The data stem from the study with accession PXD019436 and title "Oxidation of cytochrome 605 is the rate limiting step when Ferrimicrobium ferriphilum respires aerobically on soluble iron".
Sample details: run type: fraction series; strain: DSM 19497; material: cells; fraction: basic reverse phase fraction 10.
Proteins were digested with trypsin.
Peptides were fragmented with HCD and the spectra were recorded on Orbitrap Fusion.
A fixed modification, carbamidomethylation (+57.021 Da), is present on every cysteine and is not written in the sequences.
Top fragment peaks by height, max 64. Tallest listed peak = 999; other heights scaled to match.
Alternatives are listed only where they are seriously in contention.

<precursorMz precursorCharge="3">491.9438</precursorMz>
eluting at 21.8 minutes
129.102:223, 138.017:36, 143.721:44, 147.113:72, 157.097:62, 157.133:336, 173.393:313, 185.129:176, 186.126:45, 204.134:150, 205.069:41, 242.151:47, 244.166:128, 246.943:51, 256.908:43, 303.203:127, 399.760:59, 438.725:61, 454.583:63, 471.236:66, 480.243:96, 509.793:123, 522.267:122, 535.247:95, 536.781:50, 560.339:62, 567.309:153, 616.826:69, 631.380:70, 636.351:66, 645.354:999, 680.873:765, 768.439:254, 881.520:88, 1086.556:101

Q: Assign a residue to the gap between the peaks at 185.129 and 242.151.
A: The peaks are 57.022 apart, matching glycine (G) with residue mass 57.021.

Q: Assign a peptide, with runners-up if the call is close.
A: LAGVDHIHAGTVVGK [0.99]

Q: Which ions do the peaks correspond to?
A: y13++ = 645.354, y14++ = 680.873, a2 = 157.133, y8 = 768.439, y1-H2O = 129.102, b2 = 185.129, y11++ = 567.309, y2 = 204.134, y3 = 303.203, y10++ = 509.793, y9 = 881.520, y1 = 147.113, y7 = 631.380, y13-H2O++ = 636.351, y6 = 560.339, int GV = 157.097, b11++ = 536.781, b3 = 242.151, y2-H2O = 186.126

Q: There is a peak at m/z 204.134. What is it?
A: m/z: 204.134 | Ion: y2 | Description: the last 2 residues (GK), charge 1+

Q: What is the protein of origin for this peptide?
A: Ribulose bisphosphate carboxylase large chain (cbbL, A0A0D8FYF3), residues 317 to 331.

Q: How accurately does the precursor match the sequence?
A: Calc. m/z 491.9439, error -0.3 ppm.

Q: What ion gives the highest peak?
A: Ion: y13++. m/z: 645.354. Corresponds to the last 13 residues (GVDHIHAGTVVGK), charge 2+.